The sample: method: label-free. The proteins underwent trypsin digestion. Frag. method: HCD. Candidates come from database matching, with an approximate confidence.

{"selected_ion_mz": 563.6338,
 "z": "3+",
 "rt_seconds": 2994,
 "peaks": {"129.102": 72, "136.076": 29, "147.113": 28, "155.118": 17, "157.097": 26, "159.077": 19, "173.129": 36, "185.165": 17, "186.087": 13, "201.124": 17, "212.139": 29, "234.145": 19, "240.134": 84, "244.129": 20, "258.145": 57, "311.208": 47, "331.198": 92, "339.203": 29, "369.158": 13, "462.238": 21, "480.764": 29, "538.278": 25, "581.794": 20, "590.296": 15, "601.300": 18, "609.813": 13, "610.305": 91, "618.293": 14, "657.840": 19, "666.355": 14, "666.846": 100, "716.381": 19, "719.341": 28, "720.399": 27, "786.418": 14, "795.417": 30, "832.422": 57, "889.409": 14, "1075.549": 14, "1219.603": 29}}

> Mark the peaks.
[(147.113, "y1 +K"), (234.145, "y2 +S"), (331.198, "y3 +P"), (462.238, "y4 +M"), (590.296, "y5 +Q"), (719.341, "y6 +E"), (832.422, "y7 +L"), (480.764, "y8^2 +K"), (1075.549, "y9 +N(+0.98)"), (538.278, "y9^2"), (581.794, "y10^2 +S"), (1219.603, "y11 +G"), (610.305, "y11^2"), (666.846, "y12^2 +I"), (716.381, "y13^2 +V"), (795.417, "y15^2 +GT"), (157.097, "b2 +VG"), (258.145, "b3 +T"), (601.300, "y11-18^2"), (657.840, "y12-18^2"), (786.418, "y15-18^2"), (240.134, "b3-18"), (339.203, "b4-18"), (129.102, "a2"), (159.077, "int GT"), (173.129, "int TV-28"), (201.124, "int TV"), (244.129, "int N(+0.98)K")]

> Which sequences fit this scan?
VGTVIGSN(+0.98)KLEQMPSK - 99%

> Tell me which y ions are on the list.
y1, y2, y3, y4, y5, y6, y7, y8, y9, y10, y11, y12, y13 and y15.

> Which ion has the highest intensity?
What appears at m/z 666.846 is y12^2, namely the last 12 residues (IGSNKLEQMPSK), charge 2+.